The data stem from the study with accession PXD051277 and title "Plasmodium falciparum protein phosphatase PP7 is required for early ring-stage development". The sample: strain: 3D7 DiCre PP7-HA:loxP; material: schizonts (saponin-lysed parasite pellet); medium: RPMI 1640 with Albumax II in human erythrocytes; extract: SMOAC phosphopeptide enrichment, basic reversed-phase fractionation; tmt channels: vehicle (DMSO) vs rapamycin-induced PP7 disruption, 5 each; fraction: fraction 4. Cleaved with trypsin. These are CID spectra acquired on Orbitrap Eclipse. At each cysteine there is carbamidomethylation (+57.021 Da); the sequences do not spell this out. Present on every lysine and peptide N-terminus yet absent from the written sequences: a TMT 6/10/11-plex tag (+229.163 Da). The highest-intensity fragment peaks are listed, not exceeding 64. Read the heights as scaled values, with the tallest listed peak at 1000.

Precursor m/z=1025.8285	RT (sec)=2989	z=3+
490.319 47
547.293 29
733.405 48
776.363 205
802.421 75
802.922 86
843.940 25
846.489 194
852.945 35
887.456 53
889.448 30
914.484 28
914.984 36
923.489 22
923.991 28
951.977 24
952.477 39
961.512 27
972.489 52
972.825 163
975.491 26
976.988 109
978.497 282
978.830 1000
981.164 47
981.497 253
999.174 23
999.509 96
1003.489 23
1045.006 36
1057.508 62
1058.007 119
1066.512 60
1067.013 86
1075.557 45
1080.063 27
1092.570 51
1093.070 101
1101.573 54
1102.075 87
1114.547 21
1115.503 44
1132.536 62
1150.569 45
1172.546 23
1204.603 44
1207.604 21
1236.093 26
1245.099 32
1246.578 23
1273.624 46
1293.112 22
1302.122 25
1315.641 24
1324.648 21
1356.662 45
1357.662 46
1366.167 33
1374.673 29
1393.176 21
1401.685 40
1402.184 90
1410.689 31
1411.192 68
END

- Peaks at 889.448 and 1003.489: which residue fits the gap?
  The observed gap, 114.041, agrees with the residue mass of asparagine (N), 114.043.

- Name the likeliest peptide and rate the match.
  {"TSENDINENKTS[+79.9663]ENDINENK": "very likely", "TSENDINENKT[+79.9663]SENDINENK": "long shot"}
Localization is not certain.

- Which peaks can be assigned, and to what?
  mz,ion
490.319,y(2)
547.293,b(3)
733.405,y(4)
776.363,b(5)
802.421,b(10)++
802.922,b(10)++ iso1
843.940,b(11)-H2O++
846.489,y(5)
852.945,b(11)++
887.456,b(12)-H3PO4++
889.448,b(6)
923.489,y(12)-H3PO4++
923.991,y(12)-H3PO4++ iso1
951.977,b(13)-H3PO4++
952.477,b(13)-H3PO4++ iso1
961.512,y(6)
975.491,a(7)
1003.489,b(7)
1066.512,b(15)-H3PO4++
1067.013,b(15)-H3PO4++ iso1
1075.557,y(7)
1101.573,y(15)-H3PO4++
1102.075,y(15)-H3PO4++ iso1
1115.503,b(15)++
1132.536,b(8)
1150.569,y(15)++
1204.603,y(8)
1246.578,b(9)
1273.624,y(9)-H3PO4
1374.673,y(10)-H3PO4

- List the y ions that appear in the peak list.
  y2, y4, y5, y6, y7, y8 and y15.

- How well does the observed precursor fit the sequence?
  Error -0.4 ppm vs. calculated m/z 1025.8289.

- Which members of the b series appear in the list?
  b3, b5, b6, b7, b8, b9, b10, b11 and b15.